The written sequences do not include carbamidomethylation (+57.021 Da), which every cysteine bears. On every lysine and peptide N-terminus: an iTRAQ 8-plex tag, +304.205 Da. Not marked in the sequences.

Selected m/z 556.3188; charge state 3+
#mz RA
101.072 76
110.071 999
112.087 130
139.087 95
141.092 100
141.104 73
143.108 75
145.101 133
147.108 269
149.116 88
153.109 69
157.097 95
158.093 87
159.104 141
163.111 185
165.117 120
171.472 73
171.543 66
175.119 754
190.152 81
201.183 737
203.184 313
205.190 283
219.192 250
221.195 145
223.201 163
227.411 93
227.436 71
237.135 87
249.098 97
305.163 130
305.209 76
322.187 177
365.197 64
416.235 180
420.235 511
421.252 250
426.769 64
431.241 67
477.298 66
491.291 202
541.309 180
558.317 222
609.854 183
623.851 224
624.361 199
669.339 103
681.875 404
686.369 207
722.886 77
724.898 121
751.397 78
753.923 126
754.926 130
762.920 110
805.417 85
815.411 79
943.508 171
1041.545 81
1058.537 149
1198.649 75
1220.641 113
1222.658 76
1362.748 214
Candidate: DKEQHVFR
Probability: 99%
PTMs: only the fixed ones
Molecular formula: C60[13C]14H119N21[15N]2O20
Error: -4.0 ppm
Explained intensity: 40%
Order not fixed by the main ion series: none
Peak identities:
m/z 110.07: immonium H
m/z 175.12: y1
m/z 420.24: b1
m/z 421.25: y3
m/z 623.85: b5++
m/z 558.32: y4
m/z 686.37: y5
m/z 491.29: b3++
m/z 624.36: y7++
m/z 322.19: y2
m/z 112.09: immonium R-NH3
m/z 305.16: y2-NH3
m/z 669.34: y5-NH3
m/z 158.09: y1-NH3
m/z 815.41: y6
m/z 305.21: whole tag
m/z 101.07: immonium Q
m/z 426.77: b2++

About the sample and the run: Source species: Capra hircus. Enzymatic digestion was performed using trypsin. Note that the instrument was Q Exactive HF.